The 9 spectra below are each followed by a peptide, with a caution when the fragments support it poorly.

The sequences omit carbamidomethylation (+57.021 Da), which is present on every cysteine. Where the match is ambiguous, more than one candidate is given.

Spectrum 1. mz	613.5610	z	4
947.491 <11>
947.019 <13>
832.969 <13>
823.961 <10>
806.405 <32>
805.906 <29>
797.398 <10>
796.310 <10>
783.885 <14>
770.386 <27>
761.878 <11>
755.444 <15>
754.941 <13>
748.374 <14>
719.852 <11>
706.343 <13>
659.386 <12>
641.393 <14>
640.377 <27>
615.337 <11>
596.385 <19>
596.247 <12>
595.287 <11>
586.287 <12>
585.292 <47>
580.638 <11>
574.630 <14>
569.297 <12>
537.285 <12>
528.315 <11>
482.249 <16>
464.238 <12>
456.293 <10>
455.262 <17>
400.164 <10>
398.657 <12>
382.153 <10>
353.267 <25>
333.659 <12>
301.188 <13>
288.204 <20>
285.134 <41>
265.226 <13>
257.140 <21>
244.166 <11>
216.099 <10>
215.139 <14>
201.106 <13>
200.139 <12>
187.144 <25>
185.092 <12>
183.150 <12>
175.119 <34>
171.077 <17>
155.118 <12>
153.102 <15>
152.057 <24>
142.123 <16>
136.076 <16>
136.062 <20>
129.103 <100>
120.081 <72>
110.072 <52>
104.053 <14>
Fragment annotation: 175.119 is y1, 456.293 is y4, 640.377 is y6, 754.941 is y14^2+, 215.139 is b2, 832.969 is y16-H3PO4^2+, 947.019 is y18-H3PO4^2+, 187.144 is a2, 244.166 is a3, 104.053 is M immonium, 136.076 is Y immonium, 755.444 is y14^2+ iso1
Possible sequences:
1) LTGTSPMSS(+79.97)PIRPGYGKPSPLAR as its M+1 isotope (65%)
2) LTGTSPMS(+79.97)SPIRPGYGKPSPLAR as its M+1 isotope (20%)
Too few site-determining ions to place the modification firmly.
Source protein: Glucan synthesis regulatory protein (cot-2, P38678)
Protein positions: 418-440
Taxon: Neurospora crassa
Neutral mass: 2450.215 Da (M+1 peak)

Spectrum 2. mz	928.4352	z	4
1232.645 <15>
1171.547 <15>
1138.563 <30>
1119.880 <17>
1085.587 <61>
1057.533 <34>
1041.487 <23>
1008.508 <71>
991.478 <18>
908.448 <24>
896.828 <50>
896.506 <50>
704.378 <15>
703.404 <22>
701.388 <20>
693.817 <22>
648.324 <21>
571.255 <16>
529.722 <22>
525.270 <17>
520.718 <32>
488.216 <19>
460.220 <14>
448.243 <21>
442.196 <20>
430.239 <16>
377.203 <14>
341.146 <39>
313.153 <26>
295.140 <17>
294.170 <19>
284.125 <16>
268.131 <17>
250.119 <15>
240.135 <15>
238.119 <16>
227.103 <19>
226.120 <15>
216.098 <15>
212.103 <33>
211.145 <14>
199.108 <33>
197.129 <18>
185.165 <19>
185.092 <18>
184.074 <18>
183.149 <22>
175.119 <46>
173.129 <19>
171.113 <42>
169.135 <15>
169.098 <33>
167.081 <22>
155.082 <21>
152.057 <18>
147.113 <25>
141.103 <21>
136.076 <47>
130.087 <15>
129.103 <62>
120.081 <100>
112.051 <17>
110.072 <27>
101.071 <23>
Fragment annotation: 175.119 is y1, 908.448 is y18^2+, 199.108 is b2, 313.153 is b4, 442.196 is b5, 991.478 is y20-H3PO4^2+, 238.119 is b3-H2O, 295.140 is b4-H2O, 571.255 is b6-H2O, 171.113 is a2, 212.103 is internal-PGG, 341.146 is internal-PGGE, 488.216 is internal-PGGEF, 120.081 is F immonium
Possible sequences:
1) TPGGEFPFACTRPVLPS(+79.97)PPSASRPSLEEGTSSGTR as its M+1 isotope (35%)
Neutral mass: 3709.712 Da (M+1 peak)

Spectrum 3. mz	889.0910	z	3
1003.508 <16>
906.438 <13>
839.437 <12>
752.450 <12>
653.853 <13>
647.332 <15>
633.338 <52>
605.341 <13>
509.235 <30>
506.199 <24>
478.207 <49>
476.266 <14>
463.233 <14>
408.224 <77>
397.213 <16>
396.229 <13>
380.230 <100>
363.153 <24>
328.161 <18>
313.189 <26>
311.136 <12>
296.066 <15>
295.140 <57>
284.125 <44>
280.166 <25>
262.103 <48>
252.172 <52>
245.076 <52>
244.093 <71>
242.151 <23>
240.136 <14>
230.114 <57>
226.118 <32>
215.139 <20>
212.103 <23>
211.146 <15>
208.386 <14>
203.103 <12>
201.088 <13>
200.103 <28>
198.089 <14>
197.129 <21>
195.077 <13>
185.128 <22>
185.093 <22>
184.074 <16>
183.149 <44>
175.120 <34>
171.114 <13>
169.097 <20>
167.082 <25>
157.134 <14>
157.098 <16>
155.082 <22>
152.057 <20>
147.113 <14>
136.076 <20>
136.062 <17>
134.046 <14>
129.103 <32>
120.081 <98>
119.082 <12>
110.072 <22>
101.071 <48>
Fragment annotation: -
Possible sequences: unassigned
Neutral mass: 2664.251 Da

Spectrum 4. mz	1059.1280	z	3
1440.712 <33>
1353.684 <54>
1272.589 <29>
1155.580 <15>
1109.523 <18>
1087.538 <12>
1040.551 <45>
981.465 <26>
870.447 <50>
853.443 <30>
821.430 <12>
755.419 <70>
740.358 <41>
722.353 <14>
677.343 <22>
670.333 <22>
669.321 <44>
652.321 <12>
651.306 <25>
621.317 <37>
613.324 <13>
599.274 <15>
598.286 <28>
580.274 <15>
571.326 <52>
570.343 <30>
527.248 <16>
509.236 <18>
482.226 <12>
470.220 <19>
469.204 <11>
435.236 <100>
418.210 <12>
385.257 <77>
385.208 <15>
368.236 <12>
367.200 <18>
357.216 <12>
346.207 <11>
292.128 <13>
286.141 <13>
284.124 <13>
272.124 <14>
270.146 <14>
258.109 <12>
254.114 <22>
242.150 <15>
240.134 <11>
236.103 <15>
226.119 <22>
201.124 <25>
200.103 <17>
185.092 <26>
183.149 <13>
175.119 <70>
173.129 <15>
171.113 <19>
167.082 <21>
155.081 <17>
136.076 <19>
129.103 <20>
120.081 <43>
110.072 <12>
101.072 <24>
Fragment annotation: 175.119 is y1, 435.236 is y3, 621.317 is y4, 821.430 is y6, 981.465 is y7, 1109.523 is y8, 1272.589 is y9, 286.141 is b3, 418.210 is y3-NH3, 482.226 is y7-H2O^2+, 101.072 is Q immonium, 110.072 is H immonium, 136.076 is Y immonium
Possible sequences:
1) TSPAT(+79.97)EDLHQEATAEQ(+0.98)IYQCSLWPYR (30%)
2) TSPAT(+79.97)EDLHQ(+0.98)EATAEQIYQCSLWPYR (20%)
3) TS(+79.97)PATEDLHQEATAEQIYQCSLWPYR as its M+1 isotope (15%)
4) TSPAT(+79.97)EDLHQEATAEQIYQCSLWPYR as its M+1 isotope (15%)
Neutral mass: 3174.362 Da

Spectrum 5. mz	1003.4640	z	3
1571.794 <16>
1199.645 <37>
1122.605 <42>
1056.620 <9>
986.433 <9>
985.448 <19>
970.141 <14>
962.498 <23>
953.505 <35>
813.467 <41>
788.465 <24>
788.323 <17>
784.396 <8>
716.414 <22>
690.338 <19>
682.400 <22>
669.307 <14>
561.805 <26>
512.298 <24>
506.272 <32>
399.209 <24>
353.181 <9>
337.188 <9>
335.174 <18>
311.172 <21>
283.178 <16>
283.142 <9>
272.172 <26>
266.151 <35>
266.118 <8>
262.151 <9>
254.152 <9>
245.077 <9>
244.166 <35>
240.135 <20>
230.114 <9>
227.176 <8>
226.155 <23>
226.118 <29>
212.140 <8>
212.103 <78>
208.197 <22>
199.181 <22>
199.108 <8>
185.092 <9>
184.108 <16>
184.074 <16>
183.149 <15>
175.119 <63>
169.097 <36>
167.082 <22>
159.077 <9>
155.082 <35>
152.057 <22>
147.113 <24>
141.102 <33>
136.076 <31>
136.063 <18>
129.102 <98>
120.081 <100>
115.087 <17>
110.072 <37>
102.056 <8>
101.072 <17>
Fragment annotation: 175.119 is y1, 506.272 is y4, 716.414 is y6, 813.467 is y7, 1199.645 is y11, 1571.794 is y15, 962.498 is y19^2+, 788.323 is b7, 953.505 is y19-H2O^2+, 985.448 is b9-H3PO4, 669.307 is b13-H3PO4^2+, 970.141 is parent-H3PO4^3+, 266.151 is internal-PPA, 353.181 is internal-PPAS, 102.056 is E immonium, 120.081 is F immonium
Possible sequences:
1) RGTNEDDS(+79.97)KPPASPTSSPTTSPPIPSFR as its M+2 isotope (70%)
2) RGTNEDDSKPPAS(+79.97)PTSSPTTSPPIPSFR as its M+2 isotope (15%)
Too few site-determining ions to place the modification firmly.
Source protein: Uncharacterized protein (NCU01253, Q1K6I7)
Protein positions: 57-84
Taxon: Neurospora crassa
Neutral mass: 3007.370 Da (M+2 peak)

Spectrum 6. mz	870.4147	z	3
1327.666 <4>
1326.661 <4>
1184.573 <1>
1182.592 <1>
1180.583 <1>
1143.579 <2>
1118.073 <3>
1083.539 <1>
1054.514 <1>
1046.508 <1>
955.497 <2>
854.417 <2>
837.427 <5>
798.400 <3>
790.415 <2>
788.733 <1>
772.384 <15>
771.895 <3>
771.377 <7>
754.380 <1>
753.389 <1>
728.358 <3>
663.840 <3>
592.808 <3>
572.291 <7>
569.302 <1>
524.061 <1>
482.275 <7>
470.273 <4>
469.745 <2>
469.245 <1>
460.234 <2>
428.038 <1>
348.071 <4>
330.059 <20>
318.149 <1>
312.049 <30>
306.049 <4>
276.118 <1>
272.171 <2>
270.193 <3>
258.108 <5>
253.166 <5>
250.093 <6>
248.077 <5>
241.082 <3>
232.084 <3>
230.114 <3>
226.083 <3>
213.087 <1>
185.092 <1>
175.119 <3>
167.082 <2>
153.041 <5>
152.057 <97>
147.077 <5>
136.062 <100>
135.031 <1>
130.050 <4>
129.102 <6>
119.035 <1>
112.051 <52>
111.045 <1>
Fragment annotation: 147.077 is y1, 276.118 is y2, 270.193 is b2, 482.275 is b4, 569.302 is b5, 753.389 is b7, 955.497 is b9, 1083.539 is b10, 1184.573 is b11, 592.808 is b11^2+, 728.358 is b14^2+, 130.050 is y1-NH3, 258.108 is y2-H2O, 798.400 is y7-H3PO4, 1326.661 is y12-H3PO4, 663.840 is y12-H3PO4^2+, 253.166 is b2-NH3, 175.119 is b3-H2O^2+, 469.245 is b9-H2O^2+, 1118.073 is b21-H3PO4^2+, 1182.592 is b22-H3PO4^2+, 837.427 is parent-H3PO4^3+, 469.745 is b9-H2O^2+ iso1, 1327.666 is y12-H3PO4 iso1
Possible sequences:
1) IRPDSPSTTQTPSSTRPVS(+79.97)EKEQ as its M+1 isotope (70%)
2) IRPDSPSTTQTPSST(+79.97)RPVSEKEQ as its M+1 isotope (10%)
Too few site-determining ions to place the modification firmly.
Neutral mass: 2608.222 Da (M+1 peak)

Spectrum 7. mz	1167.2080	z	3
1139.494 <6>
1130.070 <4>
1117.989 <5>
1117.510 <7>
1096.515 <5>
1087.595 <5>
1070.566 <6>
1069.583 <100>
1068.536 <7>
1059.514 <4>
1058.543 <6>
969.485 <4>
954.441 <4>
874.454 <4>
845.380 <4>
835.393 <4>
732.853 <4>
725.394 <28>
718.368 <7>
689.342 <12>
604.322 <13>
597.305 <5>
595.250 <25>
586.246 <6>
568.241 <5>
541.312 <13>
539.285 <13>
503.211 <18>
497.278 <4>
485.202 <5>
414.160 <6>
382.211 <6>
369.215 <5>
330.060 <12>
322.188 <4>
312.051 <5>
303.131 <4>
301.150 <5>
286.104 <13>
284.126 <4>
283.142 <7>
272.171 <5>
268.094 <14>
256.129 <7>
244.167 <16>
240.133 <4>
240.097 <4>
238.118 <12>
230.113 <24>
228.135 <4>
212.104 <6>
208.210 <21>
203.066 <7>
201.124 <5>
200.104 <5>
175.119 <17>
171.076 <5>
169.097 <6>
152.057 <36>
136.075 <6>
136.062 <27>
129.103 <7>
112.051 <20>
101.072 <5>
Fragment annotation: 244.167 is y2, 595.250 is y5, 1096.515 is y10, 689.342 is y13^2+, 732.853 is y14^2+, 1130.070 is y22^2+, 203.066 is b2, 503.211 is b5, 1059.514 is b11, 129.103 is y1-H2O, 497.278 is y5-H3PO4, 286.104 is b3-H2O, 414.160 is b4-H2O, 485.202 is b5-H2O, 586.246 is b6-H2O, 954.441 is b10-H2O, 101.072 is Q immonium
Possible sequences:
1) DSTQATPSALST(+79.97)PSTPVNAQSPALSASQKPSS(+79.97)PK as its M+1 isotope (20%)
2) DSTQAT(+79.97)PSALSTPSTPVNAQSPALSASQKPSS(+79.97)PK as its M+1 isotope (15%)
3) DSTQATPSALSTPSTPVNAQS(+79.97)PALSASQKPSS(+79.97)PK as its M+1 isotope (10%)
4) DSTQATPS(+79.97)ALSTPSTPVNAQSPALSASQKPSS(+79.97)PK as its M+1 isotope (10%)
Too few site-determining ions to place the modification firmly.
Neutral mass: 3498.602 Da (M+1 peak)

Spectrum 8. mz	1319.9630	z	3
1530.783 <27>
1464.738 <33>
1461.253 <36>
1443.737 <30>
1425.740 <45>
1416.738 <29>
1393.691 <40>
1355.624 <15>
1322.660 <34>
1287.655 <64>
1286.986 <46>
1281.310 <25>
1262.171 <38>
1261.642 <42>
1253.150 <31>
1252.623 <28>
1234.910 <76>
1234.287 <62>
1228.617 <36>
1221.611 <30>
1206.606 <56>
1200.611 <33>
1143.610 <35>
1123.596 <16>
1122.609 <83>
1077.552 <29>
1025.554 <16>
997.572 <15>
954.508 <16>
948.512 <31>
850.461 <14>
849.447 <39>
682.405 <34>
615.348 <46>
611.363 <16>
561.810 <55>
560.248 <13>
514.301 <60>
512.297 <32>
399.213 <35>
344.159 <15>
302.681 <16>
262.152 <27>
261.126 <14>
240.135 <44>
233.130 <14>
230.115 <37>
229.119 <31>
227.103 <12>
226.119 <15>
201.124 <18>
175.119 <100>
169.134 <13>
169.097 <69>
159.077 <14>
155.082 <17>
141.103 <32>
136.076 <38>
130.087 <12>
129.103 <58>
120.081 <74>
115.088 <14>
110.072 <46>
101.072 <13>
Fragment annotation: 175.119 is y1, 262.152 is y2, 849.447 is y9, 948.512 is y10, 1077.552 is y11, 1221.611 is y13, 1322.660 is y14, 1393.691 is y15, 1464.738 is y16, 1261.642 is y25^2+, 1425.740 is y29^2+, 1461.253 is y30^2+, 159.077 is b2, 1253.150 is y25-NH3^2+, 1416.738 is y29-H2O^2+, 230.115 is internal-ATG, 101.072 is Q immonium, 110.072 is H immonium, 136.076 is Y immonium
Possible sequences:
1) SAT(+79.97)PYGQN(+0.98)HAGSAIPRPVLETQHAATGSEVGSASVSVSR (40%)
2) SAT(+79.97)PYGQNHAGSAIPRPVLETQHAATGSEVGSASVSVSR as its M+1 isotope (30%)
3) SAT(+79.97)PYGQ(+0.98)NHAGSAIPRPVLETQHAATGSEVGSASVSVSR (10%)
A deamidated peptide is hard to tell from a heavier isotope of the unmodified one.
Source protein: Mitochondrial ribosomal protein subunit S4 (NCU10311, A7UXE7)
Protein positions: 26-64
Taxon: Neurospora crassa
Neutral mass: 3956.867 Da

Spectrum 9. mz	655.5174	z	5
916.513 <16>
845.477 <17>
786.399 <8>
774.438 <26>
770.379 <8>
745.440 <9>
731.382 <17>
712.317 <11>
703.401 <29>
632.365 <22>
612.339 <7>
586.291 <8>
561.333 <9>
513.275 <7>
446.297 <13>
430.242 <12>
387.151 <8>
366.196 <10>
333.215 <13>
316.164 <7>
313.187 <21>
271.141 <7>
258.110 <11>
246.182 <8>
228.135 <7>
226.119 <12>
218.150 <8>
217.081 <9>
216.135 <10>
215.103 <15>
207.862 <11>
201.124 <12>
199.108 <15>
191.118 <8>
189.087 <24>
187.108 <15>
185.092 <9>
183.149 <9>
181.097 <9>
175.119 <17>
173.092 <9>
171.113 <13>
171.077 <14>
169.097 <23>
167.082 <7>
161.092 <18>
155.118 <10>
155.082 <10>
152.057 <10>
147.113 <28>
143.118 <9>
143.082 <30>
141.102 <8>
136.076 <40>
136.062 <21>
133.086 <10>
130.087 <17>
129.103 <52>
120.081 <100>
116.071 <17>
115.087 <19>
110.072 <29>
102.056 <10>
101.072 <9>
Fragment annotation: 147.113 is y1, 246.182 is y2, 333.215 is y3, 446.297 is y4, 561.333 is y5, 632.365 is y6, 703.401 is y7, 774.438 is y8, 845.477 is y9, 916.513 is y10, 189.087 is b2, 129.103 is y1-H2O, 130.087 is y1-NH3, 171.077 is b2-H2O, 258.110 is b3-H2O, 387.151 is b4-H2O, 161.092 is a2, 228.135 is internal-GAV, 271.141 is internal-AAGA, 313.187 is internal-AVAA, 316.164 is internal-PAF, 102.056 is E immonium, 120.081 is F immonium
Possible sequences:
1) STSEST(+79.97)PTPTTPAFAATATSAAGAVAAAAADLSVK as its M+1 isotope (25%)
2) STSESTPT(+79.97)PTTPAFAATATSAAGAVAAAAADLSVK as its M+1 isotope (20%)
3) STSESTPTPTT(+79.97)PAFAATATSAAGAVAAAAADLSVK as its M+1 isotope (15%)
4) STS(+79.97)ESTPTPTTPAFAATATSAAGAVAAAAADLSVK as its M+1 isotope (5%)
Too few site-determining ions to place the modification firmly.
Neutral mass: 3272.551 Da (M+1 peak)

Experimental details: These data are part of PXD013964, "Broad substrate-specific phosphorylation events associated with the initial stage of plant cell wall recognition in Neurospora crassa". The sample comes from Neurospora crassa. The study asks how Neurospora crassa changes protein phosphorylation in the first minutes after sensing plant cell wall-related sugars. Sucrose-grown wild-type mycelium was starved briefly, then shifted for 2 min to D-galacturonic acid plus L-rhamnose, D-glucose, D-xylose, cellobiose or glucomannodextrins, or kept for 1 h without carbon, with 4 biological replicates. Global proteome and IMAC-enriched phosphoproteome were measured label-free. Peptides were generated by digestion with trypsin. The instrument used was Q Exactive.